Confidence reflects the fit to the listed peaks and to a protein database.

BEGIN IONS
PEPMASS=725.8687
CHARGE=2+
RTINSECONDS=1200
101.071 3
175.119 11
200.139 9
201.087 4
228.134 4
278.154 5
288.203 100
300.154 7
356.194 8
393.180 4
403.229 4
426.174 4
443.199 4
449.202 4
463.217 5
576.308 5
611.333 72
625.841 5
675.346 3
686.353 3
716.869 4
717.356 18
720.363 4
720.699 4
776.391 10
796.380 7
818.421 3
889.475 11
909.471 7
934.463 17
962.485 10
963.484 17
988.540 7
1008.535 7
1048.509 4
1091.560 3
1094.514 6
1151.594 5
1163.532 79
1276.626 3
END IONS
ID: NDGRVIYTEDLR
How sure: secure, 99%
Modified residues: none | Protein's organism: Akkermansia muciniphila | Neutral mass: 1449.723 Da | Order taken from the database: N1-D2, G3-R4, T8-E9
Labelled peaks: 288.203 -> y2, 1163.532 -> b10, 611.333 -> y10++, 717.356 -> precursor-NH3++, 175.119 -> y1, 909.471 -> y7, 1008.535 -> y8, 796.380 -> y6, 1048.509 -> b9, 443.199 -> b4, 716.869 -> precursor-H2O++, 403.229 -> y3, 426.174 -> b4-NH3, 1276.626 -> b11, 818.421 -> b7
Probably mixed in: AEVYVLTKEEGGR, charge 2, m/z 725.88; its peaks: 201.087 -> b2, 300.154 -> b3, 463.217 -> b4, 675.346 -> y6, 776.391 -> y7, 889.475 -> y8, 988.540 -> y9

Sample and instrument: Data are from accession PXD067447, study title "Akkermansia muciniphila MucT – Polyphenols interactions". The biological source of the sample is Akkermansia muciniphila ATCC BAA-835. The protein sample was treated with trypsin for digestion. The fragmentation method was HCD, and the measurements were made on Orbitrap Exploris 480.